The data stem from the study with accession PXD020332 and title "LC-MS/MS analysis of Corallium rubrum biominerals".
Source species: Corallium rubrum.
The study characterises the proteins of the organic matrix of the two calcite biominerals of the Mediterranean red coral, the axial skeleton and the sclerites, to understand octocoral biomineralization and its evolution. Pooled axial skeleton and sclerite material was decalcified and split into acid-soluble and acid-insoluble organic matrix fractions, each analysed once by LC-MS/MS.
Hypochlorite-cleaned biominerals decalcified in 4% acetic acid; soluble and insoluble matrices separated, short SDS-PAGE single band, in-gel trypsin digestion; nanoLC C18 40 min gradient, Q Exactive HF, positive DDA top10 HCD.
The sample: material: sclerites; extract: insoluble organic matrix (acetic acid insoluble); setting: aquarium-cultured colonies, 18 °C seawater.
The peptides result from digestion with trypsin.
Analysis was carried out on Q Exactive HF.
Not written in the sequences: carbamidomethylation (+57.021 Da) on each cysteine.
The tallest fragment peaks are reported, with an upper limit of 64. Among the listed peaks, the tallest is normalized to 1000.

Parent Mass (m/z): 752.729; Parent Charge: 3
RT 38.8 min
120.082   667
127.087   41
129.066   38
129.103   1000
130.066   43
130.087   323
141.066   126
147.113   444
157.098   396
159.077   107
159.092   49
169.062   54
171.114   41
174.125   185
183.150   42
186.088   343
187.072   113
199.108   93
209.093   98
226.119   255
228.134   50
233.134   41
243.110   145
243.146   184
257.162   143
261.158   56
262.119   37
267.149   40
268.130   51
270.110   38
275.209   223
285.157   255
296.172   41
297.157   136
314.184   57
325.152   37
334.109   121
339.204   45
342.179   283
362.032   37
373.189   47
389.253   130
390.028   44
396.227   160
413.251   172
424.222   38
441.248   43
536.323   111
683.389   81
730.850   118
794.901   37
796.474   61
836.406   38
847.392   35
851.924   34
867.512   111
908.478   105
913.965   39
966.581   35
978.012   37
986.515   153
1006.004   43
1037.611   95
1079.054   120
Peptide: VGQGVINPLSSEAVALFFNKK plus a calcium ion in place of two protons (+37.947 Da), site not determined (prob. 0.90)
Neutral mass: 2255.165 Da
Identified fragments:
120.082   667 "imm(F)"
127.087   41 "none"
129.066   38 "none"
129.103   1000 "a2"
130.066   43 "none"
130.087   323 "y1-NH3"
141.066   126 "none"
147.113   444 "y1"
157.098   396 "b2"
159.077   107 "none"
159.092   49 "none"
169.062   54 "none"
171.114   41 "int AV"
174.125   185 "none"
183.150   42 "none"
186.088   343 "int GQ"
187.072   113 "none"
199.108   93 "none"
209.093   98 "none"
226.119   255 "none"
228.134   50 "int IN"
233.134   41 "none"
243.110   145 "int GQG"
243.146   184 "int NK"
257.162   143 "a3"
261.158   56 "int LF"
262.119   37 "int FN"
267.149   40 "b3-H2O"
268.130   51 "b3-NH3"
270.110   38 "none"
275.209   223 "y2"
285.157   255 "b3"
296.172   41 "none"
297.157   136 "none"
314.184   57 "a4"
325.152   37 "b4-NH3"
334.109   121 "none"
339.204   45 "none"
342.179   283 "b4"
362.032   37 "none"
373.189   47 "none"
389.253   130 "y3"
390.028   44 "none"
396.227   160 "none"
413.251   172 "a5"
424.222   38 "b5-NH3"
441.248   43 "b5"
536.323   111 "y4"
683.389   81 "y5"
730.850   118 "none"
794.901   37 "y14^2+"
796.474   61 "y6"
836.406   38 "none"
847.392   35 "none"
851.924   34 "y15^2+"
867.512   111 "y7"
908.478   105 "y16^2+"
913.965   39 "none"
966.581   35 "y8"
978.012   37 "y18-NH3^2+"
986.515   153 "y18^2+"
1006.004   43 "none"
1037.611   95 "y9"
1079.054   120 "y20^2+"